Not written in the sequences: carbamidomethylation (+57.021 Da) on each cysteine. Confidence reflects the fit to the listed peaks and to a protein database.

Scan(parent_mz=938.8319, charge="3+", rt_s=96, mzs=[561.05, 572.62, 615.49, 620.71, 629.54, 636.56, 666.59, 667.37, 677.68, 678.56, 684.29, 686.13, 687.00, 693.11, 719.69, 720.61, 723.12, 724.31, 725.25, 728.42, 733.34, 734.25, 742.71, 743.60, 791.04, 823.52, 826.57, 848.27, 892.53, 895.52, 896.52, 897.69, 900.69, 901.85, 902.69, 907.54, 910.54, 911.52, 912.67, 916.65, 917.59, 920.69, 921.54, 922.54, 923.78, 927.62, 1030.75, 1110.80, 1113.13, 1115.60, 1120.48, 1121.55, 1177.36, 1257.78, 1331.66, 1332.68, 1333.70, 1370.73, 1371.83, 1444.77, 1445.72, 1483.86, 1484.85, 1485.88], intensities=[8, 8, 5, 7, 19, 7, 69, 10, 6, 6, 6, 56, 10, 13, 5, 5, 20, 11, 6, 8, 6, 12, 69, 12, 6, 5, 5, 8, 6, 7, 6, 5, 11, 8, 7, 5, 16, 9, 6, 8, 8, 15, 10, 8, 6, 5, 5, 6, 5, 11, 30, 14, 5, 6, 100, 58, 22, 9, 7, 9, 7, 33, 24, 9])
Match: VQQLIHPGAEALLLPNPISVEMSAMR
Estimated probability: 0.90
Competing matches: none
Modifications: none
Monoisotopic mass: 2813.4932 Da
Mass error: -6.9 ppm
Explained intensity: 65%
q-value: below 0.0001
Neutral mass: 2813.474 Da
Order not shown by the fragments: V1-L12, P17-I18, M22-R26
Fragment matches:
m/z 724.31: y6
m/z 823.52: y7
m/z 910.54: y8
m/z 1120.48: y10
m/z 1331.66: y12
m/z 666.59: y12(2+)
m/z 1444.77: y13
m/z 723.12: y13(2+)
m/z 1257.78: b12
m/z 629.54: b12(2+)
m/z 1370.73: b13
m/z 686.13: b13(2+)
m/z 1483.86: b14
m/z 742.71: b14(2+)
m/z 791.04: b15(2+)
m/z 1110.80: b21(2+)
m/z 725.25: y6 iso1
m/z 911.52: y8 iso1
m/z 1121.55: y10 iso1
m/z 1332.68: y12 iso1
m/z 1371.83: b13 iso1
m/z 1445.72: y13 iso1
m/z 1484.85: b14 iso1

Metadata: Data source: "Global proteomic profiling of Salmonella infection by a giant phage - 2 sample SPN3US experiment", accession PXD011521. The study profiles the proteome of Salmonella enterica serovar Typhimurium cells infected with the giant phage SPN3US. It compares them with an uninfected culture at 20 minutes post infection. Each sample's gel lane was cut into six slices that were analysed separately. The proteins were cleaved with trypsin. Data were collected on LTQ Orbitrap Velos. Fragment masses are of low resolution, good to about 0.5 m/z.